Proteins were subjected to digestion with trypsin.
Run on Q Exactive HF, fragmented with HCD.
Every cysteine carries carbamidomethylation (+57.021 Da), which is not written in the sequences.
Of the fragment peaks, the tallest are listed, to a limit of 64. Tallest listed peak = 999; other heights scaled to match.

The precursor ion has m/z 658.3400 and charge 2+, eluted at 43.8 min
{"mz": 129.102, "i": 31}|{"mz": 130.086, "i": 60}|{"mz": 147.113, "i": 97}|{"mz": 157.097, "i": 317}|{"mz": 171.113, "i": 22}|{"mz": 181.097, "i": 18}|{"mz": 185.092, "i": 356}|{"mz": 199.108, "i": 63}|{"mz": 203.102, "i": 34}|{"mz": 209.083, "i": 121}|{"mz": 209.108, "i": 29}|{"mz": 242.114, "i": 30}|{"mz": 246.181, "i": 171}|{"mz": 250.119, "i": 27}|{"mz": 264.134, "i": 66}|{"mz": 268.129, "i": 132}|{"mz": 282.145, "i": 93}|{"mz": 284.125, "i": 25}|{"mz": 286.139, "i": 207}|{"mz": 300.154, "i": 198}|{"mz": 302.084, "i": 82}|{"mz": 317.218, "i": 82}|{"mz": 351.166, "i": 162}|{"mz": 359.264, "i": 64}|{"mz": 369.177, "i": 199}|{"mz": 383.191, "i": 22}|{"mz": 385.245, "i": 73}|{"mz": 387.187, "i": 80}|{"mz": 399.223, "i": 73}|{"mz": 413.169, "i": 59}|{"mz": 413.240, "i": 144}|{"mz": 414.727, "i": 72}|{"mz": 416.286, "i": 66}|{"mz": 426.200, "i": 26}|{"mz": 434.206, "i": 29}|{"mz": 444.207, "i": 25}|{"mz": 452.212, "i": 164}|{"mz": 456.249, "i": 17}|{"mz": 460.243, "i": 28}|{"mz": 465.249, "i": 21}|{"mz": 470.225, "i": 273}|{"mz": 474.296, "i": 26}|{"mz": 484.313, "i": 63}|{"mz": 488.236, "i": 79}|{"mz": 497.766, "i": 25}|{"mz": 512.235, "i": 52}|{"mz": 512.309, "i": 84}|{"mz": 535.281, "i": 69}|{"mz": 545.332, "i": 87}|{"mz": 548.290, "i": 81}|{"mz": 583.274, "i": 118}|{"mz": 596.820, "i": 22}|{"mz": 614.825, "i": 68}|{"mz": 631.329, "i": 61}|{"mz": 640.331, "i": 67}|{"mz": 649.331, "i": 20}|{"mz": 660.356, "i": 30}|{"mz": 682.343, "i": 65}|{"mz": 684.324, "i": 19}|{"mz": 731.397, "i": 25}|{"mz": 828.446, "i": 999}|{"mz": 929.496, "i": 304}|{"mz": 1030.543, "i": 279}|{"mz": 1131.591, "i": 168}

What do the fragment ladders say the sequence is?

The precursor at m/z 658.3400, charge 2+, has a neutral mass of 1314.665 Da.

Here is the y series, read from the C-terminus and starting from water plus a proton (19.018):
y1 147.113: +128.095 = K
y2 246.181: +99.068 = V
y3 317.218: +71.037 = A
y4 416.286: +99.068 = V
y5 545.332: +129.046 = E
y6 660.356: +115.024 = D
y7 731.397: +71.041 = A
y8 828.446: +97.049 = P
y9 929.496: +101.050 = T
y10 1030.543: +101.047 = T
y11 1131.591: +101.048 = T
From the end of the y ladder to the whole peptide (MH+): 184.08 = a mass that would fit P + S

b series, reading in from the N-terminus, initial value a proton (1.007):
b2 185.092: +184.085 = a mass that would fit P + S
b3 286.139: +101.047 = T
b4 387.187: +101.048 = T
b5 488.236: +101.049 = T

The steps fix <gap 184.085>TTTPADEVAVK, where a mass stands for residues that they leave open.

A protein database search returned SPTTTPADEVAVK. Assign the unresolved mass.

SP accounts for the 184.085 gap (calc. 184.085).
Whole peptide: calculated 1314.667 Da, measured 1314.665.

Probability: 99%
Peak identities: {"828.446": "y(8)", "185.092": "b(2)", "157.097": "a(2)", "929.496": "y(9)", "1030.543": "y(10)", "470.225": "b(5)-H2O", "286.139": "b(3)", "369.177": "b(4)-H2O", "300.154": "internal PTT", "246.181": "y(2)", "1131.591": "y(11)", "268.129": "b(3)-H2O", "583.274": "internal PADEVA", "147.113": "y(1)", "282.145": "internal PTT-H2O", "545.332": "y(5)", "317.218": "y(3)", "387.187": "b(4)", "488.236": "b(5)", "399.223": "internal EVAV", "414.727": "y(8)^2", "614.825": "y(12)^2", "416.286": "y(4)", "199.108": "internal PT", "130.086": "y(1)-NH3", "413.169": "internal PADE", "512.235": "internal PADEV", "203.102": "internal TT", "129.102": "y(1)-H2O", "660.356": "y(6)", "460.243": "a(5)", "284.125": "internal PAD", "731.397": "y(7)", "171.113": "internal VA", "465.249": "y(9)^2", "649.331": "precursor-H2O^2", "181.097": "internal PT-H2O", "456.249": "y(9)-H2O^2"}